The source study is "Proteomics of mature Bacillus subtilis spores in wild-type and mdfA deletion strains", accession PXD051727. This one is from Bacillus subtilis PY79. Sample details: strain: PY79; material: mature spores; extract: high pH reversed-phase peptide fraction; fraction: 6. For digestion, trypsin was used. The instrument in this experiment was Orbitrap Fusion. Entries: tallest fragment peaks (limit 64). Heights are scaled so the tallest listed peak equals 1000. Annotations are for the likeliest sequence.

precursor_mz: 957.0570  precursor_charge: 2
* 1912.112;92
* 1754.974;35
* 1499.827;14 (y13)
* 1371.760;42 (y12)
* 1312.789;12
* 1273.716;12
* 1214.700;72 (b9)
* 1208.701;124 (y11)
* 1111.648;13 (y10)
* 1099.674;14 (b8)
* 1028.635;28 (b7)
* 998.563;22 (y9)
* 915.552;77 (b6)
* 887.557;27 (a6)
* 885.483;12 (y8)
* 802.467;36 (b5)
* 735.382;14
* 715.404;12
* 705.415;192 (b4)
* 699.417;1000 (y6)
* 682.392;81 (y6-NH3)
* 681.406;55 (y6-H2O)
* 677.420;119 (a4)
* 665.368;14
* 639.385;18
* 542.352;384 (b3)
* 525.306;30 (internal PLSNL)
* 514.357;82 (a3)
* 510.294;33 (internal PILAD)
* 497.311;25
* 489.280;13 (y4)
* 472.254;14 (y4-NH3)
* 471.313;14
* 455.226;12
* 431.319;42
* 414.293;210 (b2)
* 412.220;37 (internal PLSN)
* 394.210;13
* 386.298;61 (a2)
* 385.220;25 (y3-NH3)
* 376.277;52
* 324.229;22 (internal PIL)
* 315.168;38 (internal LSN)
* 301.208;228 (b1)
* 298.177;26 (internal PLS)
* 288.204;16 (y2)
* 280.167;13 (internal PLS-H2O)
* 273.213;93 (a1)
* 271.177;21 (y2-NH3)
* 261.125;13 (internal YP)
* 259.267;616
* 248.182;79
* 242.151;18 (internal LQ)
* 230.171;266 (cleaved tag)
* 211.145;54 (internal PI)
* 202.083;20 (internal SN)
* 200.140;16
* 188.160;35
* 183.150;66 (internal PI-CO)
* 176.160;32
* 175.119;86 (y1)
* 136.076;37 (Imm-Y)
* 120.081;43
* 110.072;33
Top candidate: [TMT6plex]-ALQYPILADPLSNLR (almost certain)
Chemical formula: C85[13C]4H146N21[15N]O24 | Mass error: +0.5 ppm | Intensity explained: 76% | Bond coverage: 12 of 14 | Protein match: 2-succinyl-5-enolpyruvyl-6-hydroxy-3-cyclohexene-1-carboxylate synthase (menD, P23970) | Location: 244-258 | Protein's organism: Bacillus subtilis | Measured neutral mass: 1912.099 Da | Order taken from the database: P10-L11, S12-N13